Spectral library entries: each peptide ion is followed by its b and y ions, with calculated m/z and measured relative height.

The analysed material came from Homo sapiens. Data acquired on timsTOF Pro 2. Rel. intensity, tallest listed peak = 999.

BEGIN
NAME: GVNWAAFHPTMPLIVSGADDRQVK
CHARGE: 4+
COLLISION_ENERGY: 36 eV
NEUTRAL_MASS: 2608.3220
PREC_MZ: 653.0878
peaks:
1. 323.188 = 999 [y5++]
2. 444.730 = 605 [y8++]
3. 457.219 = 302 [b4+]
4. 488.246 = 664 [y9++]
5. 528.257 = 346 [b5+]
6. 530.341 = 373 [y4+]
7. 537.781 = 270 [y10++]
8. 645.368 = 362 [y5+]
9. 650.865 = 583 [y12++]
10. 699.391 = 421 [y13++]
11. 760.395 = 356 [y6+]
12. 764.911 = 427 [y14++]
13. 831.432 = 362 [y7+]
14. 863.961 = 875 [y16++]
15. 888.453 = 416 [y8+]
16. 975.485 = 848 [y9+]
17. 1041.544 = 54 [y19++]
18. 1074.554 = 356 [y10+]
19. 1077.062 = 373 [y20++]
20. 1081.521 = 184 [b10+]
21. 1212.562 = 335 [b11+]
22. 1300.722 = 335 [y12+]
END

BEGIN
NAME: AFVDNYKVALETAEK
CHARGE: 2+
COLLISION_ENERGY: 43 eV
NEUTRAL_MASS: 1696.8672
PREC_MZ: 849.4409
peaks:
1. 318.181 = 659 [b3+]
2. 433.208 = 90 [b4+]
3. 448.240 = 589 [y4+]
4. 547.251 = 999 [b5+]
5. 577.283 = 559 [y5+]
6. 690.367 = 529 [y6+]
7. 710.314 = 609 [b6+]
8. 761.404 = 280 [y7+]
9. 860.472 = 599 [y8+]
10. 937.478 = 529 [b8+]
11. 988.567 = 839 [y9+]
12. 1008.515 = 470 [b9+]
13. 1121.599 = 230 [b10+]
14. 1151.631 = 430 [y10+]
15. 1250.642 = 549 [b11+]
16. 1380.701 = 100 [y12+]
END

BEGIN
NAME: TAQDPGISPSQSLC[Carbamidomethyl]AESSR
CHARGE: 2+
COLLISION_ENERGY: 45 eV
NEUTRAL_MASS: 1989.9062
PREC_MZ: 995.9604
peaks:
1. 349.183 = 894 [y3+]
2. 416.178 = 736 [b4+]
3. 549.263 = 380 [y5+]
4. 570.252 = 654 [b6+]
5. 683.336 = 999 [b7+]
6. 709.293 = 368 [y6+]
7. 770.368 = 514 [b8+]
8. 822.377 = 514 [y7+]
9. 909.409 = 292 [y8+]
10. 1037.468 = 561 [y9+]
11. 1082.511 = 228 [b11+]
12. 1169.543 = 631 [b12+]
13. 1221.553 = 642 [y11+]
14. 1282.627 = 152 [b13+]
15. 1308.585 = 374 [y12+]
16. 1421.669 = 240 [y13+]
17. 1478.690 = 58 [y14+]
18. 1575.743 = 333 [y15+]
END

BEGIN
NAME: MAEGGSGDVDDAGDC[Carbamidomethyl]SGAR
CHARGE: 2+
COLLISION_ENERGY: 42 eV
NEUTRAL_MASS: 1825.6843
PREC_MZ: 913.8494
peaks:
1. 332.127 = 864 [b3+]
2. 533.202 = 916 [b6+]
3. 550.240 = 562 [y5+]
4. 722.289 = 864 [y7+]
5. 793.326 = 770 [y8+]
6. 804.319 = 219 [b9+]
7. 908.353 = 510 [y9+]
8. 919.346 = 219 [b10+]
9. 1023.380 = 989 [y10+]
10. 1034.373 = 999 [b11+]
11. 1105.410 = 448 [b12+]
12. 1277.459 = 281 [b14+]
13. 1294.496 = 489 [y13+]
14. 1381.528 = 843 [y14+]
END

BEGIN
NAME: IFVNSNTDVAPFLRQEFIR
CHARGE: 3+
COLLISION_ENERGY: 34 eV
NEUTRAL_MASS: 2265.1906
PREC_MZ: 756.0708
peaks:
1. 261.160 = 639 [b2+]
2. 360.228 = 539 [b3+]
3. 474.271 = 450 [b4+]
4. 688.396 = 709 [y11++]
5. 745.909 = 959 [y12++]
6. 776.394 = 490 [b7+]
7. 796.433 = 699 [y13++]
8. 853.455 = 869 [y14++]
9. 896.971 = 999 [y15++]
10. 953.992 = 599 [y16++]
11. 1003.526 = 639 [y17++]
12. 1077.061 = 819 [y18++]
END

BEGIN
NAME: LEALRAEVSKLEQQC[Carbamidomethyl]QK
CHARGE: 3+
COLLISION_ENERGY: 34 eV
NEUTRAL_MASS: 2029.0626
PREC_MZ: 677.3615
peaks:
1. 243.134 = 701 [b2+]
2. 314.171 = 692 [b3+]
3. 392.222 = 845 [b7++]
4. 435.202 = 346 [y3+]
5. 531.274 = 845 [y8++]
6. 563.261 = 643 [y4+]
7. 574.790 = 538 [y9++]
8. 583.356 = 490 [b5+]
9. 605.861 = 999 [b11++]
10. 691.319 = 989 [y5+]
11. 724.364 = 490 [y12++]
12. 734.412 = 941 [b13++]
13. 783.436 = 672 [b7+]
14. 798.441 = 413 [b14++]
15. 820.362 = 596 [y6+]
16. 858.957 = 999 [y14++]
17. 882.504 = 692 [b8+]
18. 894.475 = 557 [y15++]
19. 933.446 = 807 [y7+]
20. 942.486 = 682 [b16++]
21. 958.997 = 730 [y16++]
22. 969.536 = 663 [b9+]
23. 1061.541 = 951 [y8+]
24. 1097.631 = 817 [b10+]
25. 1148.573 = 471 [y9+]
END

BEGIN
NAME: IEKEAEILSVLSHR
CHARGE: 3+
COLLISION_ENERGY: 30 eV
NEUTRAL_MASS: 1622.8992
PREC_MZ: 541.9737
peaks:
1. 243.134 = 338 [b2+]
2. 312.178 = 375 [y2+]
3. 349.701 = 370 [y6++]
4. 399.210 = 411 [y3+]
5. 406.243 = 415 [y7++]
6. 463.763 = 314 [b8++]
7. 500.271 = 89 [b4+]
8. 507.279 = 274 [b9++]
9. 512.294 = 524 [y4+]
10. 571.309 = 294 [b5+]
11. 611.362 = 451 [y5+]
12. 613.356 = 161 [b11++]
13. 627.346 = 254 [y11++]
14. 691.394 = 995 [y12++]
15. 698.394 = 999 [y6+]
16. 700.351 = 411 [b6+]
17. 755.915 = 342 [y13++]
18. 811.478 = 375 [y7+]
19. 813.435 = 790 [b7+]
20. 924.562 = 367 [y8+]
21. 926.519 = 121 [b8+]
22. 1013.551 = 185 [b9+]
23. 1053.605 = 44 [y9+]
24. 1112.620 = 44 [b10+]
25. 1124.642 = 214 [y10+]
26. 1253.685 = 145 [y11+]
END

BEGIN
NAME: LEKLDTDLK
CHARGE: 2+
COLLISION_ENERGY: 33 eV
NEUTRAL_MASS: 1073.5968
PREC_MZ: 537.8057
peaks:
1. 260.197 = 568 [y2+]
2. 371.229 = 313 [b3+]
3. 476.271 = 725 [y4+]
4. 484.313 = 333 [b4+]
5. 599.340 = 307 [b5+]
6. 704.383 = 444 [y6+]
7. 815.415 = 999 [b7+]
8. 832.477 = 287 [y7+]
9. 928.499 = 594 [b8+]
END

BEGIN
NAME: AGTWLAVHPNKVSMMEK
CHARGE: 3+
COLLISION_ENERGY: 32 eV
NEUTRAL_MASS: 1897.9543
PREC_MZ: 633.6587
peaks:
1. 416.193 = 602 [b4+]
2. 529.277 = 342 [b5+]
3. 532.267 = 657 [y9++]
4. 538.236 = 609 [y4+]
5. 600.314 = 62 [b6+]
6. 600.797 = 972 [y10++]
7. 625.268 = 342 [y5+]
8. 637.854 = 575 [b12++]
9. 650.331 = 739 [y11++]
10. 681.370 = 540 [b13++]
11. 685.850 = 999 [y12++]
12. 699.382 = 766 [b7+]
13. 742.392 = 883 [y13++]
14. 835.431 = 657 [y14++]
15. 836.441 = 335 [b8+]
16. 885.955 = 397 [y15++]
17. 914.466 = 575 [y16++]
18. 1063.527 = 376 [y9+]
19. 1200.586 = 335 [y10+]
20. 1370.692 = 390 [y12+]
END